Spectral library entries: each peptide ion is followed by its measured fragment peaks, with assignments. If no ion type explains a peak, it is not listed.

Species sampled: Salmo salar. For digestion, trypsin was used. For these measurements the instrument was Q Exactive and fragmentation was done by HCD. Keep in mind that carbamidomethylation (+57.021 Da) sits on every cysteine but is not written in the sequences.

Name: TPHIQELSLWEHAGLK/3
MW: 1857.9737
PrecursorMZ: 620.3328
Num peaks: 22
110.072 819 imm H
129.102 357 y1-18
130.086 340 y1-17
147.113 584 y1
159.092 999 imm W
173.128 133 int LS-28
201.123 155 int LS
223.155 307 int HI-28
251.150 333 int HI
263.162 122 y5(2+)
317.217 166 y3
388.254 191 y4
412.208 225 y7-17(2+)
420.725 122 y7(2+)
508.253 171 int HIQE
525.313 402 y5
554.299 146 y14(3+)
654.359 334 y6
706.348 201 b6
840.440 478 y7
888.453 114 b8-18
1040.543 122 y9
Est. probability: 0.99

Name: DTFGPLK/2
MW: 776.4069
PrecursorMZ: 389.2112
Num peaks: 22
120.081 831 imm F
127.086 149 int GP-28
129.102 196 y1-18
130.086 250 y1-17
147.113 492 y1
155.081 232 int GP
183.149 217 int PL-28
189.087 999 a2
199.072 135 b2-18
205.098 40 int FG
211.144 104 int PL
217.081 256 b2
260.197 87 y2
268.167 124 int GPL
281.174 39 y5(2+)
302.150 222 int FGP
339.239 46 y3-18
346.141 42 b3-18
357.249 282 y3
396.260 48 y4-18
414.271 687 y4
561.338 651 y5
Est. probability: 0.98

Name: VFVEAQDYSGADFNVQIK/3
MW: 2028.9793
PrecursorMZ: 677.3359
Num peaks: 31
101.071 143 imm Q
120.081 813 imm F
129.066 85 int GA
129.102 163 y1-18
130.086 103 y1-17
136.076 999 imm Y
147.112 206 y1
200.103 93 int AQ
201.124 67 int VE-28
219.149 434 a2
228.134 77 int VQ
229.119 99 int VE
244.093 72 int QD
247.144 418 b2
251.103 108 int YS
260.197 85 y2
300.157 70 int VEA
315.130 77 int AQD
346.214 100 b3
370.246 71 y3-18
371.228 107 y3-17
388.254 107 y3
475.249 101 b4
487.326 128 y4
546.292 95 b5
601.367 166 y5
748.435 134 y6
789.376 115 b7
863.459 180 y7
934.498 86 y8
1078.545 119 y10
Est. probability: 0.99

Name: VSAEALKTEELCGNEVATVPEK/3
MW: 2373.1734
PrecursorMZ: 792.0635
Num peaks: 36
102.055 44 imm E
129.102 183 y1-18
130.086 47 y1-17
133.043 124 imm C(cam)
147.113 140 y1
159.076 64 int SA
159.113 144 a2
169.097 131 b2-18
172.072 37 int GN
173.092 45 int AT
187.108 158 b2
199.107 68 int PE-28
201.087 103 int AE
218.059 37 int CG
226.082 37 int NE-18
227.102 177 int PE
240.134 149 b3-18
244.093 40 int NE
258.145 98 b3
272.124 68 int AEA
276.155 62 y2
288.119 48 int SAE
301.114 45 int GNE
332.101 55 int CGN
355.199 43 y3-18
359.156 66 int SAEA
373.208 999 y3
461.144 43 int CGNE
472.274 84 y4
571.306 54 b6
573.324 73 y5
644.359 198 y6
743.432 112 y7
872.462 51 y8
1043.544 79 y10
1058.548 69 b10
Est. probability: 0.99